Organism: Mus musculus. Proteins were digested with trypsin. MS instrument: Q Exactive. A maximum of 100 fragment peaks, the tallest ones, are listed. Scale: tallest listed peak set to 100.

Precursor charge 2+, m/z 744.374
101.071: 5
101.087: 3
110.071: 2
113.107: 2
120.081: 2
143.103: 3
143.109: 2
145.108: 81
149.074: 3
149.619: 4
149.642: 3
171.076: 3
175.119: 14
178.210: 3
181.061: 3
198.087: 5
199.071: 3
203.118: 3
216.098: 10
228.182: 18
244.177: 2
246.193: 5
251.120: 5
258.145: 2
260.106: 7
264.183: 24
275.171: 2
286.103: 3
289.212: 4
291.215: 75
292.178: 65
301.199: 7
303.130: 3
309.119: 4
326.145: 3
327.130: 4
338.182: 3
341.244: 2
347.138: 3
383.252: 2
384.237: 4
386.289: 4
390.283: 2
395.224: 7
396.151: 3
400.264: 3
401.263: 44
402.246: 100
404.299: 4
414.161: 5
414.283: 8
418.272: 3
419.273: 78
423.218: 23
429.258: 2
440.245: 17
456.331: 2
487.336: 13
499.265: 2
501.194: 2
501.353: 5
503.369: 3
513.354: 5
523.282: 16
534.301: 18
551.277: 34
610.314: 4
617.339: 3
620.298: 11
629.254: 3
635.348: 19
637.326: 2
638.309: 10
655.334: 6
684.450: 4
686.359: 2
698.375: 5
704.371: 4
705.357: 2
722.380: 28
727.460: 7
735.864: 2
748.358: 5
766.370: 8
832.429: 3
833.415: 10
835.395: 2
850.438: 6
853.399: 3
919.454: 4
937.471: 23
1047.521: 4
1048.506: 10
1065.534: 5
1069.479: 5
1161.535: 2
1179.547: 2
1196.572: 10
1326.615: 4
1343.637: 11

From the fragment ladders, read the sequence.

In neutral form, the 2+ precursor at m/z 744.374 has a mass of 1486.733 Da.

y ions read from the C-terminal end; the starting point is water plus a proton (19.018):
y1 291.215: +272.197 = K(+144.10)
y2 419.273: +128.058 = Q
y3 534.301: +115.028 = D
y4 635.348: +101.047 = T
y5 722.380: +87.032 = S
y6 850.438: +128.058 = Q
y7 937.471: +87.033 = S
y8 1065.534: +128.063 = Q
y9 1196.572: +131.038 = M
MH+ - last y ion: 291.17 = F with the terminal +144.10

The b ladder begins at 1.007 (a proton) and is read from the N-terminus:
b1 292.178: +291.171 = F with the terminal +144.10
b2 423.218: +131.040 = M
b3 551.277: +128.059 = Q
b4 638.309: +87.032 = S
b5 766.370: +128.061 = Q
b6 853.399: +87.029 = S
b8 1069.479: +216.080 = a gap, perhaps D + T, or E + S
From the last b ion to the whole peptide (MH+, less water): 400.25 = a gap, perhaps K(+144.10) + Q

Calculated mass 1486.733 Da; matched peptide [iTRAQ4plex]-FMQSQSTDQK[iTRAQ4plex].

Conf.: near certain
Matched peaks:
- 291.215: y1
- 419.273: y2
- 534.301: y3
- 635.348: y4
- 722.380: y5
- 850.438: y6
- 937.471: y7
- 1065.534: y8
- 1196.572: y9
- 292.178: b1
- 423.218: b2
- 551.277: b3
- 638.309: b4
- 766.370: b5
- 853.399: b6
- 1069.479: b8
- 401.263: y2-H2O
- 402.246: y2-NH3
- 617.339: y4-H2O
- 704.371: y5-H2O
- 705.357: y5-NH3
- 832.429: y6-H2O
- 833.415: y6-NH3
- 919.454: y7-H2O
- 1047.521: y8-H2O
- 1048.506: y8-NH3
- 1179.547: y9-NH3
- 620.298: b4-H2O
- 748.358: b5-H2O
- 835.395: b6-H2O
- 264.183: a1
- 395.224: a2
- 523.282: a3
- 610.314: a4
- 735.864: p-NH3²⁺
- 198.087: int. QS-H2O
- 216.098: int. QS
- 260.106: int. MQ
- 303.130: int. SQS
- 347.138: int. MQS
- 101.071: imm. Q
- 120.081: imm. F
- 145.108: cleaved tag